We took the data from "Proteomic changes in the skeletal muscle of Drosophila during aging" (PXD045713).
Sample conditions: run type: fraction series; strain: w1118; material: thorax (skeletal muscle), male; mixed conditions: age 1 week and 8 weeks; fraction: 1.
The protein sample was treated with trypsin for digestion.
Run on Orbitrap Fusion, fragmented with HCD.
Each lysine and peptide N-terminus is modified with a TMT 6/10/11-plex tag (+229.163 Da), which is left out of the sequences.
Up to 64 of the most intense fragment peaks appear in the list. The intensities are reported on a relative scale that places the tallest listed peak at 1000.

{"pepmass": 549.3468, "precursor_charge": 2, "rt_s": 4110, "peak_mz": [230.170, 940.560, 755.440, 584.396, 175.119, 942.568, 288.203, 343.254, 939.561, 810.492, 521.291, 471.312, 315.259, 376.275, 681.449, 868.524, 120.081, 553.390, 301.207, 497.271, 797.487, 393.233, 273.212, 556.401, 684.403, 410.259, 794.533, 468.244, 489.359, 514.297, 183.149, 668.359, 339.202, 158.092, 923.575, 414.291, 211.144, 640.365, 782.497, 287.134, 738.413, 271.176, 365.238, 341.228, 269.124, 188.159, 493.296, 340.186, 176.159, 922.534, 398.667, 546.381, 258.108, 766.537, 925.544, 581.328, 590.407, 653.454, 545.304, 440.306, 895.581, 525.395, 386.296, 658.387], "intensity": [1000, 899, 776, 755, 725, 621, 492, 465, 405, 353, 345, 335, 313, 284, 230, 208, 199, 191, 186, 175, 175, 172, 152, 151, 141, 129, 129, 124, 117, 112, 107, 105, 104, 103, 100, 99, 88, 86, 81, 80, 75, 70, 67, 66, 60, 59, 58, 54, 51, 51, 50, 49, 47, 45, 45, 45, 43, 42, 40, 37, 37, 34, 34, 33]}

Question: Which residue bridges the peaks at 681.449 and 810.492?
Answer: The residue matching the gap of 129.043 is glutamate (E), residue mass 129.043.

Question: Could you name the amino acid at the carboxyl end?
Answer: Arginine, i.e. R.

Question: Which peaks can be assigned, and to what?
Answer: y(1)+ +R = 175.119; y(2)+ +I = 288.203; y(4)+ +QE = 545.304; y(5)+ +L = 658.387; y(6)+ +P = 755.440; b(1)+ +L = 343.254; b(2)+ +P = 440.306; b(3)+ +L = 553.390; b(4)+ +Q = 681.449; b(5)+ +E = 810.492; b(6)+ +I = 923.575; y(1)-NH3+ = 158.092; y(2)-NH3+ = 271.176; y(6)-NH3+ = 738.413; a(1)+ = 315.259; a(3)+ = 525.395; a(4)+ = 653.454; a(5)+ = 782.497; a(6)+ = 895.581; int PLQ = 339.202; int PLQE = 468.244; int PLQEI = 581.328; whole tag = 230.170

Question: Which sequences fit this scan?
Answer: LPLQEIR
P(correct): 99%

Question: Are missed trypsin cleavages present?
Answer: No site was missed.

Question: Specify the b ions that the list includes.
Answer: b1, b2, b3, b4, b5 and b6.